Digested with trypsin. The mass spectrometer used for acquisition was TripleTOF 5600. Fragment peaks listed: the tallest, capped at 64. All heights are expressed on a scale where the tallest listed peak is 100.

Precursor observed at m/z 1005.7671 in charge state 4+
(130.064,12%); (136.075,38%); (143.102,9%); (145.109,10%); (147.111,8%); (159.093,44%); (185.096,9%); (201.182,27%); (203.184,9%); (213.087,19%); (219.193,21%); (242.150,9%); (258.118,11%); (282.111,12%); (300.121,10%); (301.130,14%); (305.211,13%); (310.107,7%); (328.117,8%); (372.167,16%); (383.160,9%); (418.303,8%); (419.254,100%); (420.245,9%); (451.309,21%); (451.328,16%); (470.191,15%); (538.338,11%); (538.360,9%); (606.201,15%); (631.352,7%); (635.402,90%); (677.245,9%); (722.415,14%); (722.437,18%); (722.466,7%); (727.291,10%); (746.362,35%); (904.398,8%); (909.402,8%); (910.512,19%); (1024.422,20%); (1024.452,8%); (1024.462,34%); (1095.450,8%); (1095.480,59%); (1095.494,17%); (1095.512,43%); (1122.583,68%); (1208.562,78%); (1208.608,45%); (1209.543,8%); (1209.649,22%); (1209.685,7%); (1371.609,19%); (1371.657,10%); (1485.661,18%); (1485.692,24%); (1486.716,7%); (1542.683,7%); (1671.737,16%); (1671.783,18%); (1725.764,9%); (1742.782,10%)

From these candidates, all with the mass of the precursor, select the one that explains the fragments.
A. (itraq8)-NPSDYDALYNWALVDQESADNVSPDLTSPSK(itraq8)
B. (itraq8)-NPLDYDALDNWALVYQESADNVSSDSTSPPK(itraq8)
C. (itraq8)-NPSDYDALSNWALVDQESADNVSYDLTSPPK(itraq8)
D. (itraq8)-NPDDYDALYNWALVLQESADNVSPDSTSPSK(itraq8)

Pick D, (itraq8)-NPDDYDALYNWALVLQESADNVSPDSTSPSK(itraq8).

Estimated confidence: 99%
Peak identities:
136.08,Y immonium
159.09,W immonium
213.09,internal PD
242.15,internal LQ
282.11,internal SPD-H2O
300.12,internal SPD
301.13,internal NW
305.21,tag ion
372.17,internal NWA
419.25,b1
538.36,y2
606.20,internal PDDYD
635.40,y3
677.25,internal PDDYDA
722.44,y4
746.36,b4
910.51,y6
1024.45,b6
1095.49,b7
1122.58,y8
1208.56,b8
1209.65,y9
1371.66,b9
1485.69,b10
1671.74,b11
1725.76,b12-NH3
1742.78,b12